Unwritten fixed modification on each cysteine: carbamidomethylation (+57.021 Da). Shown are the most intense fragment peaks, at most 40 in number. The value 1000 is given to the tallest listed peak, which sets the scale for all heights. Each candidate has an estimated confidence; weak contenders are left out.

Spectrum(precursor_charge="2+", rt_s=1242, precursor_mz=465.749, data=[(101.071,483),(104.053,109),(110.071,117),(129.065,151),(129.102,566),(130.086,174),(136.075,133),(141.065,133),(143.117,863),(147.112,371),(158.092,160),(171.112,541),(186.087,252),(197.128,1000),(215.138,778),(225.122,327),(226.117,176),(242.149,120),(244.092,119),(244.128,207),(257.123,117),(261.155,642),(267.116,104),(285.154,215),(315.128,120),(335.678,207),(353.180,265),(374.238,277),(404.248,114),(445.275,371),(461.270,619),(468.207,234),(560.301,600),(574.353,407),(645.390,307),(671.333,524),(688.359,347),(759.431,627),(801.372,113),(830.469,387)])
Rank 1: ELQDALNK, very high, 99%
Modifications: none; Formula: C39H67N11O15; Cleavages seen: 6 of 7; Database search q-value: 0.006; Protein: Major antigen-like (LOC116302485, A0A6P8ILG1); Neutral mass: 929.483 Da; Order not fixed by the main ion series: E1-L2
Interpreted peaks:
| m/z | ion |
|---|---|
| 147.11 | y1 |
| 261.16 | y2 |
| 374.24 | y3 |
| 445.28 | y4 |
| 560.30 | y5 |
| 688.36 | y6 |
| 129.10 | y1-H2O |
| 130.09 | y1-NH3 |
| 244.13 | y2-NH3 |
| 671.33 | y6-NH3 |
| 335.68 | y6-H2O^2 |
| 225.12 | b2-H2O |
| 353.18 | b3-H2O |
| 468.21 | b4-H2O |
| 215.14 | a2 |
| 315.13 | internal QDA |
| 101.07 | immonium Q |
Likely also present: VANALGGSIK [z=2] - b2 171.11, b3 285.15, y4 404.25, y5 461.27, y6 574.35, y7 645.39, y8 759.43, y9 830.47

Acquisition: This sample is of Actinia fragacea origin. Digestion: trypsin. These spectra were measured on Q Exactive HF.